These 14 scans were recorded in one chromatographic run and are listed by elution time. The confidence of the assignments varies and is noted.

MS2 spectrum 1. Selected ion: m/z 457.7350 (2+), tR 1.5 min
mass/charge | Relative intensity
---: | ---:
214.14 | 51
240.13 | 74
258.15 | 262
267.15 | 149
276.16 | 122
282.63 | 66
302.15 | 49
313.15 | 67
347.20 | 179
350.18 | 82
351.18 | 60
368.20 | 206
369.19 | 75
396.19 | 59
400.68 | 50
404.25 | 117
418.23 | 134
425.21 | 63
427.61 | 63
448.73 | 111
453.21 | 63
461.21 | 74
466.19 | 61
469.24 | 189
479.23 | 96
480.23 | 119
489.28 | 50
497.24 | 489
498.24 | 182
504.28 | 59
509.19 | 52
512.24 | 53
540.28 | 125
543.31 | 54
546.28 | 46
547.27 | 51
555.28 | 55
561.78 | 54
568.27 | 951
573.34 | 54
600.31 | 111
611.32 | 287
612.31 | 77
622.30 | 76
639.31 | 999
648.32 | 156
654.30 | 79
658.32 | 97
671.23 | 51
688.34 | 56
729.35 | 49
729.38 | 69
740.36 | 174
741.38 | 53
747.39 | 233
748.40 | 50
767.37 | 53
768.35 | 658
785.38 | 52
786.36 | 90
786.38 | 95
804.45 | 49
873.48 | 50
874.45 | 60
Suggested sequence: not identified

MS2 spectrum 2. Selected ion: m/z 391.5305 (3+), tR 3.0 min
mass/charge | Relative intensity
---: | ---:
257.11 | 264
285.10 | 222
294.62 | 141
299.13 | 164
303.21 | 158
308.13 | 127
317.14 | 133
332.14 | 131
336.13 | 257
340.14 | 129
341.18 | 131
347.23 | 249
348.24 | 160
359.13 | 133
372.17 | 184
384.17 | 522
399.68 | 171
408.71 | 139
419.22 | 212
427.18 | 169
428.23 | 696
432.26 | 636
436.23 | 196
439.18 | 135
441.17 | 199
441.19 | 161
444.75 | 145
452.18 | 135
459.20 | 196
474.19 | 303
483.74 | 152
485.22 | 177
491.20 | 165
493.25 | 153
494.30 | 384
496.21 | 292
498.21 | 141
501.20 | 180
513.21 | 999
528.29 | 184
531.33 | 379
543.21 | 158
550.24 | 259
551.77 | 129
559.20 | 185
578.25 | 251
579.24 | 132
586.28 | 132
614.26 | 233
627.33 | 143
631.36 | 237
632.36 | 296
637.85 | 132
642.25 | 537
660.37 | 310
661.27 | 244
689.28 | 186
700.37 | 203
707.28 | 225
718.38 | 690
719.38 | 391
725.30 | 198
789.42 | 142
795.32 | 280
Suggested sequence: unassigned

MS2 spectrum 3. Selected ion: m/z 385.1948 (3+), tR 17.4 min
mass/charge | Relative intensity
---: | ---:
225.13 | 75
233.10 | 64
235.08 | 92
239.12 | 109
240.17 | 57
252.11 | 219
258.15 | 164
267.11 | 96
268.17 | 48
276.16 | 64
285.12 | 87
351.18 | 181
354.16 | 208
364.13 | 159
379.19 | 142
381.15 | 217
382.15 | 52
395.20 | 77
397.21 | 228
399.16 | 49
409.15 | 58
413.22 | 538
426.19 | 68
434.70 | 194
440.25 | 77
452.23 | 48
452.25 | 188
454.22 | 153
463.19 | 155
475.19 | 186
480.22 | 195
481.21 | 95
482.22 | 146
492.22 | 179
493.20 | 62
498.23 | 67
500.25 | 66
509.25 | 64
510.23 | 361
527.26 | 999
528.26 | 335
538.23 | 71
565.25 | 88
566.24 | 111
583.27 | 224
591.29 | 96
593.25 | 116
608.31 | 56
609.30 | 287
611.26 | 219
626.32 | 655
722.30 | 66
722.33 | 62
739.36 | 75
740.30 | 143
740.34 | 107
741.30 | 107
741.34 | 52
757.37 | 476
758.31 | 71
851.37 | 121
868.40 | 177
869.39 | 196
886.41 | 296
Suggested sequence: no reliable match

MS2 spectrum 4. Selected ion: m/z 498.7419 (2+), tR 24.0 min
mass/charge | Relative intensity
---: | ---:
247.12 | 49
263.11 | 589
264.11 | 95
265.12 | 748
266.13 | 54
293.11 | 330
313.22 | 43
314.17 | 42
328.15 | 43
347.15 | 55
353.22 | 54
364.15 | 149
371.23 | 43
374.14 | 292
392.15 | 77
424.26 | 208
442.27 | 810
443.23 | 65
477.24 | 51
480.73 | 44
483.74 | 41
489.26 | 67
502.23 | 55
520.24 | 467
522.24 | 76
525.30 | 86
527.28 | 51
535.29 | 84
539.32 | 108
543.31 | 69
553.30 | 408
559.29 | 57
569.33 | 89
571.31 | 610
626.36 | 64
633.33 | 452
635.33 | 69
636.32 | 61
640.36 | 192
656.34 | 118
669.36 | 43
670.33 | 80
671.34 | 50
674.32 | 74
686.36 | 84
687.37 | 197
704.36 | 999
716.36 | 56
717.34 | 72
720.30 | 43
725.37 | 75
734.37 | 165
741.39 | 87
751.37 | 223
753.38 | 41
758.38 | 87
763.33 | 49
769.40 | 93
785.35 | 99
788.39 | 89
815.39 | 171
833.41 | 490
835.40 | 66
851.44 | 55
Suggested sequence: YEALKEPM(+15.99)
Chance of being right: 95%
Formula: C44H69N9O15S
Precursor mass error: +5.9 ppm
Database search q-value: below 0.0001
Fragment ions: 263.11 y2+ | 392.15 y3+ | 520.24 y4+ | 633.33 y5+ | 704.36 y6+ | 833.41 y7+ | 293.11 b2+ | 364.15 b3+ | 477.24 b4+ | 734.37 b6+ | 328.15 y3-CH4SO+ | 374.14 y3-H2O+ | 502.23 y4-H2O+ | 569.33 y5-CH4SO+ | 640.36 y6-CH4SO+ | 686.36 y6-H2O+ | 815.39 y7-H2O+ | 716.36 b6-H2O+ | 717.34 b6-NH3+ | 265.12 a2+ | 313.22 int ALK | 314.17 int EAL | 442.27 int EALK

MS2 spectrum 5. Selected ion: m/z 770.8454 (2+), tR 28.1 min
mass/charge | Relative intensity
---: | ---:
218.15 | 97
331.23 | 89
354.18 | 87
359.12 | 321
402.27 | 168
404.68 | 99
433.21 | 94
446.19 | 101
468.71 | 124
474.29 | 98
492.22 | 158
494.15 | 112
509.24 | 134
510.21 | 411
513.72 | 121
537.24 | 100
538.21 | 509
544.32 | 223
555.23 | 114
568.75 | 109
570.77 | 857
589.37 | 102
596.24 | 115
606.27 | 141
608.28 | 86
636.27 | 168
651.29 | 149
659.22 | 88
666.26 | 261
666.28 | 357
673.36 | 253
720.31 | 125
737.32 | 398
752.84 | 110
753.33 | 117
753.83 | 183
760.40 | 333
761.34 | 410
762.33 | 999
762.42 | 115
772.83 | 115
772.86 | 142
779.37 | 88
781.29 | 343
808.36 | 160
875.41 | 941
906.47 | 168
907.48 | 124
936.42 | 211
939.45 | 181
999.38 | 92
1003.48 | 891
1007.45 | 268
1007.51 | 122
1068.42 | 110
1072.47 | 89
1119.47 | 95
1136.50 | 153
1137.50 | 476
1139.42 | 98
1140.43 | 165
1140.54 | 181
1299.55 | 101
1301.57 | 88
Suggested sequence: QDDC(+71.04)TGSC(+71.04)SVALAK isolated at M+1
Chance of being right: 90%
Formula: C60H102N18O25S2
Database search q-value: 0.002
Fragment ions: 218.15 y2+ | 331.23 y3+ | 402.27 y4+ | 762.42 y7+ | 906.47 y9+ | 1007.51 y10+ | 359.12 b3+ | 761.34 parent-H2O++

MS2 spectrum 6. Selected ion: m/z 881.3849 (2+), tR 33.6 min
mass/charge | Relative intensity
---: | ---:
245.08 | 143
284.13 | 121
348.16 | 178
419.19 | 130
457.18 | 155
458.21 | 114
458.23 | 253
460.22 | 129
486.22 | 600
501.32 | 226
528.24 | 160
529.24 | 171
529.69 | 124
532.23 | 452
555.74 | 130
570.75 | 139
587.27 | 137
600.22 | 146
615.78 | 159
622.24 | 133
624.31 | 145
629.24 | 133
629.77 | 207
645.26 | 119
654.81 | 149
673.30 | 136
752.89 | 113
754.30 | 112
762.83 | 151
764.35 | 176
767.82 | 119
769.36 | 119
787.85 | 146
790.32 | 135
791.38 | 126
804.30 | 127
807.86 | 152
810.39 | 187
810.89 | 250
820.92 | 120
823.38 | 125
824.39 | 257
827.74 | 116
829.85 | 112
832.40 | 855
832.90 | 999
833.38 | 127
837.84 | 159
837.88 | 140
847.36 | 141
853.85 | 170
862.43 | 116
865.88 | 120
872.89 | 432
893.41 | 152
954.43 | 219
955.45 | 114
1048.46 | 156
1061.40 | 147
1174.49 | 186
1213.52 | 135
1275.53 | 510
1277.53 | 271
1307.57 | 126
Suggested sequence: STVEDFEANTS(+79.97)PTKR
Chance of being right: 45%
Other possibilities: STVEDFEANT(+79.97)SPTKR - 5%
Fragment ions under the best match: 501.32 y4+ | 769.36 y6+ | 954.43 y8+ | 615.78 y10++ | 673.30 y11++ | 837.88 y14++ | 532.23 b5+ | 1213.52 y10-NH3+ | 624.31 y11-H3PO4++ | 790.32 b7-H2O+ | 832.40 parent-H3PO4++ | 872.89 parent-NH3++ | 832.90 parent-H3PO4++ isotope

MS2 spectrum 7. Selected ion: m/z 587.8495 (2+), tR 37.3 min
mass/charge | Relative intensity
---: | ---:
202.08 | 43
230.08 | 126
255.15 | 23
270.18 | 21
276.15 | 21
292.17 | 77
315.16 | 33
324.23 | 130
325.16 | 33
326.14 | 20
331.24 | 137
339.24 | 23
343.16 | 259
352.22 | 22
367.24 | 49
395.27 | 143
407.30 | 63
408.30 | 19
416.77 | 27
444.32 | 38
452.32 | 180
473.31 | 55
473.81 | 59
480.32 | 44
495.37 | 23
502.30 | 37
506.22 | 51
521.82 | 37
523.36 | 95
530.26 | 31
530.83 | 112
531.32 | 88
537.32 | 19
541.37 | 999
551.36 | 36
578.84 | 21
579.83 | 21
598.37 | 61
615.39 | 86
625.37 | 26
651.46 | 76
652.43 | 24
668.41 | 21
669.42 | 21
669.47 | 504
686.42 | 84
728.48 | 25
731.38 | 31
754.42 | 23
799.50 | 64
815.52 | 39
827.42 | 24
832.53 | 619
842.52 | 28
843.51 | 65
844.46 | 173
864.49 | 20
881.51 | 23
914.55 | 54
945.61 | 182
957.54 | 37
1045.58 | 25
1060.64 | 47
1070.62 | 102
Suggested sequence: NDIYKPLLAK
Chance of being right: 99%
Formula: C55H91N13O15
Precursor mass error: +7.4 ppm
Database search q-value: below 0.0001
Fragment ions: 331.24 y3+ | 444.32 y4+ | 541.37 y5+ | 669.47 y6+ | 832.53 y7+ | 416.77 y7++ | 945.61 y8+ | 473.31 y8++ | 1060.64 y9+ | 530.83 y9++ | 230.08 b2+ | 343.16 b3+ | 506.22 b4+ | 731.38 b6+ | 844.46 b7+ | 957.54 b8+ | 652.43 y6-NH3+ | 521.82 y9-H2O++ | 325.16 b3-H2O+ | 326.14 b3-NH3+ | 827.42 b7-NH3+ | 202.08 a2+ | 315.16 a3+ | 578.84 parent-H2O++ | 292.17 int YK | 324.23 int PLL | 339.24 int KPL | 395.27 int PLLA | 452.32 int KPLL | 502.30 int IYKP | 473.81 y8++ isotope

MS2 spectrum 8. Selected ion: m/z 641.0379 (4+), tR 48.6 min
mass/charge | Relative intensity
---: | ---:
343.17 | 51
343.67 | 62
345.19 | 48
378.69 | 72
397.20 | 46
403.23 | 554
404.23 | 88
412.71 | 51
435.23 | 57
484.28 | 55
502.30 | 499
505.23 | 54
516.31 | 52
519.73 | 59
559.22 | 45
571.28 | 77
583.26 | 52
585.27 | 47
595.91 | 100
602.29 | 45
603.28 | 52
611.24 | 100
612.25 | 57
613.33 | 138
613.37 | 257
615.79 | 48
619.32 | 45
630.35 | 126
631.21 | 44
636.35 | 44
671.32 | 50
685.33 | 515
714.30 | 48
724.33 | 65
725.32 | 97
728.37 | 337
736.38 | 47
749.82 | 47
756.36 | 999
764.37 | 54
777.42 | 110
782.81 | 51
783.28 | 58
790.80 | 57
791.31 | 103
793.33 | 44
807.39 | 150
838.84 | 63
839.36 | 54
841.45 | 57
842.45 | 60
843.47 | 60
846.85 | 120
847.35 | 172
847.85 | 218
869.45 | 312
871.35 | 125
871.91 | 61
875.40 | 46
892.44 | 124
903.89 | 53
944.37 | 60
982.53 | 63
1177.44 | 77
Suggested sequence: TSRPENAIIYNNNEDFQVGQAK with an iron(III) ion in place of three protons (+52.911 Da); the site is not settled
Chance of being right: 90%
Fragment ions: 403.23 y4+ | 502.30 y5+ | 630.35 y6+ | 777.42 y7+ | 892.44 y8+ | 846.85 y14++ | 345.19 b3+ | 571.28 b5+ | 685.33 b6+ | 343.17 b6++ | 756.36 b7+ | 869.45 b8+ | 435.23 b8++ | 982.53 b9+ | 613.33 y6-NH3+ | 728.37 a7+ | 841.45 a8+ | 842.45 a8+ isotope

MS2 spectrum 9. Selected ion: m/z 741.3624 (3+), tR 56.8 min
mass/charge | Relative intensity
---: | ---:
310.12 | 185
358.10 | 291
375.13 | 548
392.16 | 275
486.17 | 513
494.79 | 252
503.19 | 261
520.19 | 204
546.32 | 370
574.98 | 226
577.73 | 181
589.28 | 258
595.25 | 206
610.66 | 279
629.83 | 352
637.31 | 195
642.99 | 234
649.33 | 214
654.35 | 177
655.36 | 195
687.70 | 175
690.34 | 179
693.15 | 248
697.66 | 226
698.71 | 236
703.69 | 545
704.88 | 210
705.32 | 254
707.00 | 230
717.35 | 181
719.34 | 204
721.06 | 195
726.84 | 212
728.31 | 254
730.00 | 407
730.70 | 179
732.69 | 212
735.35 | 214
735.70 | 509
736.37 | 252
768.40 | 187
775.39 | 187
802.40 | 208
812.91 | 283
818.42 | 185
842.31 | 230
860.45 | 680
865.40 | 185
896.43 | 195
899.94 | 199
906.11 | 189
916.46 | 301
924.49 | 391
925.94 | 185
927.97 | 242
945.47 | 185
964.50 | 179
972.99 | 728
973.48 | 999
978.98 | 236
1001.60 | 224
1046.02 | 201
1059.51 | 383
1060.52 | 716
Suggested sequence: NYN(-17.03)QPSEVTDRYDLGQVIK
Chance of being right: 35%
Fragment ions: 546.32 y9++ | 654.35 y11++ | 768.40 y13++ | 860.45 y15++ | 924.49 y16++ | 972.99 y17++ | 375.13 b3+ | 503.19 b4+ | 358.10 b3-NH3+ | 735.35 parent-H2O+++ | 735.70 parent-NH3+++ | 973.48 y17++ isotope

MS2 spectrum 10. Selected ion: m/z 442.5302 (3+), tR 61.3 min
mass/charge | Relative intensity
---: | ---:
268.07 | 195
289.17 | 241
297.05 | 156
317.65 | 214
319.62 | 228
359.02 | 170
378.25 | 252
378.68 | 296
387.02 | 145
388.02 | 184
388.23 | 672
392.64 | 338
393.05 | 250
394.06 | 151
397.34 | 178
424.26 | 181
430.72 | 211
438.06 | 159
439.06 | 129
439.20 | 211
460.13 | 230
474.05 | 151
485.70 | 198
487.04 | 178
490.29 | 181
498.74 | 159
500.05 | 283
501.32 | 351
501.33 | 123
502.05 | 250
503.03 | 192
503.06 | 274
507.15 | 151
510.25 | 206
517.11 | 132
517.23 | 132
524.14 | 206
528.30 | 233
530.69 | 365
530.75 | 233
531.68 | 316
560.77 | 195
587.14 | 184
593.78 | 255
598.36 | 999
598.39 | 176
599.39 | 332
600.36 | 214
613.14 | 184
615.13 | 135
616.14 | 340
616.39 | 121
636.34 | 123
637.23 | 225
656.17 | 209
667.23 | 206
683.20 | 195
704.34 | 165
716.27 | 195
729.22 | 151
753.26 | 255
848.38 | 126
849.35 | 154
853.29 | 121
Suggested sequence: GM(+15.99)EDLIPLVNR and an iron(III) ion in place of three protons (+52.911 Da), position not fixed by the fragments
Chance of being right: 90%
Fragment ions: 388.23 y3+ | 501.32 y4+ | 598.36 y5+ | 387.02 b3+ | 502.05 b4+ | 615.13 b5+ | 359.02 a3+ | 474.05 a4+ | 587.14 a5+

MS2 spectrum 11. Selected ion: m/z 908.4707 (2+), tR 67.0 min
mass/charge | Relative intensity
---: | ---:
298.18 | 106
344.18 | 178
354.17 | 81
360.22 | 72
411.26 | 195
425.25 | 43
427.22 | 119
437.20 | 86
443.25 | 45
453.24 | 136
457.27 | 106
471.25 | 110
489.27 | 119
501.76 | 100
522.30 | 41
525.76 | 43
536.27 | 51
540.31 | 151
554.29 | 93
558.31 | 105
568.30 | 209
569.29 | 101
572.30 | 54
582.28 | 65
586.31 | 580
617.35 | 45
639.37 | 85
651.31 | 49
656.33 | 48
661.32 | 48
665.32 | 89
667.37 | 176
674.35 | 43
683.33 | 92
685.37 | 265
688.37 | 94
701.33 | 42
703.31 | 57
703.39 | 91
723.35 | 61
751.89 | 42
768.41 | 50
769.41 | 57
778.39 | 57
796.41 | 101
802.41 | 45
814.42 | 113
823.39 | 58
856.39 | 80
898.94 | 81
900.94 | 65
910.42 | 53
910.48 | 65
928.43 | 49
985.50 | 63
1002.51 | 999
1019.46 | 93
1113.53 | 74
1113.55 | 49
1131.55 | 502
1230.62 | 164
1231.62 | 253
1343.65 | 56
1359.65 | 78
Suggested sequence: (+27.99)-TITLEVEPSDTIENVK
Chance of being right: 60%
Other possibilities: T(+27.99)ITLEVEPSDTIENVK - 10%; TIT(+27.99)LEVEPSDTIENVK - 10%
Fragment ions under the best match: 360.22 y3+ | 489.27 y4+ | 703.39 y6+ | 453.24 y8++ | 1002.51 y9+ | 501.76 y9++ | 1131.55 y10+ | 1230.62 y11+ | 1359.65 y12+ | 344.18 b3+ | 457.27 b4+ | 586.31 b5+ | 685.37 b6+ | 814.42 b7+ | 1113.53 b10+ | 471.25 y4-H2O+ | 985.50 y9-NH3+ | 1113.55 y10-H2O+ | 778.39 y14-H2O++ | 568.30 b5-H2O+ | 667.37 b6-H2O+ | 796.41 b7-H2O+ | 558.31 a5+ | 443.25 int TLEV

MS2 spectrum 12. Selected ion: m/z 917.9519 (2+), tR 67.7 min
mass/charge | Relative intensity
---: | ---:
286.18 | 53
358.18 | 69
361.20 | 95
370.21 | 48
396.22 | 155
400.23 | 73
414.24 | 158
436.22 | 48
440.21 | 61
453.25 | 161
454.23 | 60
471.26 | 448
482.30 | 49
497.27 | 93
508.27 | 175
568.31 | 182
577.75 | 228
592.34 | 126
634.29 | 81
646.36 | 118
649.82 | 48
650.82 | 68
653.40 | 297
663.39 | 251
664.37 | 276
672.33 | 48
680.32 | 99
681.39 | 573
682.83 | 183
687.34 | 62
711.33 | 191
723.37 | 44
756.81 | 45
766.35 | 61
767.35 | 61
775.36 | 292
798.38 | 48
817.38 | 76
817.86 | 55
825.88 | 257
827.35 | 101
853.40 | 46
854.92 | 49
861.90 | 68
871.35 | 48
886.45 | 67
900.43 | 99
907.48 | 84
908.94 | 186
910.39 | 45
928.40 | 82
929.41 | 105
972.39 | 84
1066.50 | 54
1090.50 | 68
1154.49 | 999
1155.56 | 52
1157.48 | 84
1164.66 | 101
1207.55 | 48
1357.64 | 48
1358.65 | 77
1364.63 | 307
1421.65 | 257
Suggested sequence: IATQGPLPETM(+15.99)GDFWR
Chance of being right: 99%
Formula: C82H123N21O25S
Precursor mass error: +9.4 ppm
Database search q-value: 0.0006
Fragment ions: 361.20 y2+ | 508.27 y3+ | 680.32 y5+ | 827.35 y6+ | 928.40 y7+ | 1154.49 y9+ | 577.75 y9++ | 634.29 y10++ | 1364.63 y11+ | 682.83 y11++ | 1421.65 y12+ | 711.33 y12++ | 775.36 y13++ | 825.88 y14++ | 286.18 b3+ | 414.24 b4+ | 471.26 b5+ | 568.31 b6+ | 681.39 b7+ | 907.48 b9+ | 1155.56 b11+ | 910.39 y7-H2O+ | 1090.50 y9-CH4SO+ | 650.82 y11-CH4SO++ | 766.35 y13-H2O++ | 817.38 y14-NH3++ | 396.22 b4-H2O+ | 453.25 b5-H2O+ | 454.23 b5-NH3+ | 663.39 b7-H2O+ | 664.37 b7-NH3+ | 653.40 a7+ | 908.94 parent-H2O++

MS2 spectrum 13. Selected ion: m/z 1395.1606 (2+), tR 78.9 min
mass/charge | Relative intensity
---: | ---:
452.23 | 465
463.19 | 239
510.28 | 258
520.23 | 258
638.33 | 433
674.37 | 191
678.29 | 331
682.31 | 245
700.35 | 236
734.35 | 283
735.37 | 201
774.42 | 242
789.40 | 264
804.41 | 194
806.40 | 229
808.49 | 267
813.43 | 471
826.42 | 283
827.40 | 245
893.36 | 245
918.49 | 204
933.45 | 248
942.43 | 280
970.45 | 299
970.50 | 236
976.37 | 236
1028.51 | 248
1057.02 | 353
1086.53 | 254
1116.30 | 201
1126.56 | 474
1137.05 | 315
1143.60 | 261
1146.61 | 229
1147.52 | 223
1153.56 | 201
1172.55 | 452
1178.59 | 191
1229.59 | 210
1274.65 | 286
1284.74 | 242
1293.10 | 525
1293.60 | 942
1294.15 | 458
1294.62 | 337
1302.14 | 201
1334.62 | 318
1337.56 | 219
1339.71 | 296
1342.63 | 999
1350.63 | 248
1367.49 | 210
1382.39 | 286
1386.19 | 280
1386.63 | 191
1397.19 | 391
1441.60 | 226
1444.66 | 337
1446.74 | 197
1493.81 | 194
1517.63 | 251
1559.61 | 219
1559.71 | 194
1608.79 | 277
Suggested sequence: HLSNVSSTGSIDM(+15.99)VDSPQLATLADEVS
Chance of being right: 90%
Formula: C115H189N31O47S
Precursor mass error: -0.2 ppm
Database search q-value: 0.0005
Fragment ions: 520.23 y5+ | 734.35 y7+ | 918.49 y9+ | 1143.60 y11+ | 452.23 b4+ | 638.33 b6+ | 826.42 b8+ | 970.45 b10+ | 1444.66 b14+ | 1559.71 b15+ | 1293.10 b25++ | 1342.63 b26++ | 1028.51 y10-H2O+ | 1126.56 y11-NH3+ | 1386.63 parent-NH3++ | 463.19 int SIDM(+15.99) | 1293.60 b25++ isotope

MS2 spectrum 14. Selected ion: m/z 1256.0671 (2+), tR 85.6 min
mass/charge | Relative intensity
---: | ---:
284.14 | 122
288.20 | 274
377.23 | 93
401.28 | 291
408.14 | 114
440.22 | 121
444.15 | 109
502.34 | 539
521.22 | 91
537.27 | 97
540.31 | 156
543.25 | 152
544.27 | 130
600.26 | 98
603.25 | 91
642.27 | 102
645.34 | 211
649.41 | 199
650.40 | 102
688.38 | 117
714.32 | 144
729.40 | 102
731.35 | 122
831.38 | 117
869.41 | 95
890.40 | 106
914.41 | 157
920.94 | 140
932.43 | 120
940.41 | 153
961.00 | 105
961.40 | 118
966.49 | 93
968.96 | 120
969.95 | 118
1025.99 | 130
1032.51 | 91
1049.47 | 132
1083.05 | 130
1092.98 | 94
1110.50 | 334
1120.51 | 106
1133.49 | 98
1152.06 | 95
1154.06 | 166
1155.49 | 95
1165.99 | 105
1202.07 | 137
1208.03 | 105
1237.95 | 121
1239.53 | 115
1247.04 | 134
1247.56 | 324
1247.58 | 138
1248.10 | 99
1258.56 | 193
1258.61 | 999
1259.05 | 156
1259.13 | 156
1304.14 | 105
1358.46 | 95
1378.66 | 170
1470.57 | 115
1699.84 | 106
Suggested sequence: QYPWGVAEVENGEHC(+47.98)DFTILR
Chance of being right: 30%
Fragment ions: 288.20 y2+ | 401.28 y3+ | 502.34 y4+ | 649.41 y5+ | 1110.50 y19++ | 731.35 b6+ | 714.32 b6-NH3+ | 914.41 b8-NH3+ | 1247.04 parent-H2O++ | 1247.56 parent-NH3++

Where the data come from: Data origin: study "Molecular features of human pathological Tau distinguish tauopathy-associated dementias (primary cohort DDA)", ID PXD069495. Taxon: Homo sapiens. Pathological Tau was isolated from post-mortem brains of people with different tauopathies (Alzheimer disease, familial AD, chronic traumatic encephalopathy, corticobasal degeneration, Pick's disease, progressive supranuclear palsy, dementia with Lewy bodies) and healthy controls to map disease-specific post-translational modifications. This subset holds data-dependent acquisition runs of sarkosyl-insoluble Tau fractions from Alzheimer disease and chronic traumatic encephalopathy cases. Recorded for this sample: material: cerebral cortex; clinical group: chronic traumatic encephalopathy; extract: sarkosyl-insoluble fraction. Digestion was done with trypsin. Spectra were acquired on timsTOF Pro.